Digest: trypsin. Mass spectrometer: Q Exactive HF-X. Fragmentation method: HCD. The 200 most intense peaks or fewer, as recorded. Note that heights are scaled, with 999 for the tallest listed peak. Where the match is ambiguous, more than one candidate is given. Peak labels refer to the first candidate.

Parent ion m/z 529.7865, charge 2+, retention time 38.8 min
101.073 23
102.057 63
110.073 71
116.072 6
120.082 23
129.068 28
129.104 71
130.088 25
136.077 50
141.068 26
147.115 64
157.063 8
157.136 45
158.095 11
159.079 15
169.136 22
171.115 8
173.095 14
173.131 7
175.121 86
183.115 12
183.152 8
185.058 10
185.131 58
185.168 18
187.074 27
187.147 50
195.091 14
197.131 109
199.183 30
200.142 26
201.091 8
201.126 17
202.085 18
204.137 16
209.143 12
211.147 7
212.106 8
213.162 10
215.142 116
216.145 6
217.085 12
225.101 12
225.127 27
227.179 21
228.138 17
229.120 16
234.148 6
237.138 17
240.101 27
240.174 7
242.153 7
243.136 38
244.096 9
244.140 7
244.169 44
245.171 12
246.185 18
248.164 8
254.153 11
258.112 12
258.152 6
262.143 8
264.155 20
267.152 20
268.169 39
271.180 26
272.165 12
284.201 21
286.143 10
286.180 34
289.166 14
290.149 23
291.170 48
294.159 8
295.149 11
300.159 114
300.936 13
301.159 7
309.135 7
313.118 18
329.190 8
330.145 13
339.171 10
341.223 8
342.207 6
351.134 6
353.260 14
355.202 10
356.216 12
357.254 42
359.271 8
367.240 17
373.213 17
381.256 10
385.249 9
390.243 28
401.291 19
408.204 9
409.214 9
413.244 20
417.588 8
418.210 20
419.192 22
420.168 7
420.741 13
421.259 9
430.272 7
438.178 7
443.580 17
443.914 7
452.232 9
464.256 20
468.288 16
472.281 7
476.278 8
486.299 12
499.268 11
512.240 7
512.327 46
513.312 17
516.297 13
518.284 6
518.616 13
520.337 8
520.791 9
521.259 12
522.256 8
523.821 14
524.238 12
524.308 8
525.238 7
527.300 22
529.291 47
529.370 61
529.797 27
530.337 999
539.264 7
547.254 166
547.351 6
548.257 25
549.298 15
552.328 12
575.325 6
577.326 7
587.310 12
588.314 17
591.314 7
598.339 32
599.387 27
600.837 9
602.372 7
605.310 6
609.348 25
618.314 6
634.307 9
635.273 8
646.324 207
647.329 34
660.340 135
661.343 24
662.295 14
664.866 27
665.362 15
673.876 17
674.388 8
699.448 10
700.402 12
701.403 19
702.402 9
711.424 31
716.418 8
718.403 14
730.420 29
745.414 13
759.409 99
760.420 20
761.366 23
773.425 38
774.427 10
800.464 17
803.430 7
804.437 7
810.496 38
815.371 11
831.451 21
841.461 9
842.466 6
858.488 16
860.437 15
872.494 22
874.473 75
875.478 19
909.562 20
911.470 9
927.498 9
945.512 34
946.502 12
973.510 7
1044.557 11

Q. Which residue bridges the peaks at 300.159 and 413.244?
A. The separation is 113.085, consistent with leucine or isoleucine (L/I) at residue mass 113.084.

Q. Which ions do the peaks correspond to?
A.
y_1	175.121
y_2	290.149
y_3	419.192
y_4	547.254
y_5	646.324
y_6	759.409
y_7	872.494
b_2	187.074
b_3	300.159
b_4	413.244
y_1-NH3	158.095
a_2	159.079
a_3	272.165
a_4	385.249
internal LVQ	341.223
internal DLL	342.207
imm. Q	101.073
imm. E	102.057
y_4 isotope	548.257
y_5 isotope	647.329

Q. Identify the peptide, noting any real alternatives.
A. ADLLVQEDR
Estimated confidence: 99%
Alternative assignments: none
Likely also present: IATIIEENR (2+, m/z 529.80): b_2 185.131, b_3 286.180, y_2 289.166, y_3 418.210, y_5 660.340, y_6 773.425, y_7 874.473, y_8 945.512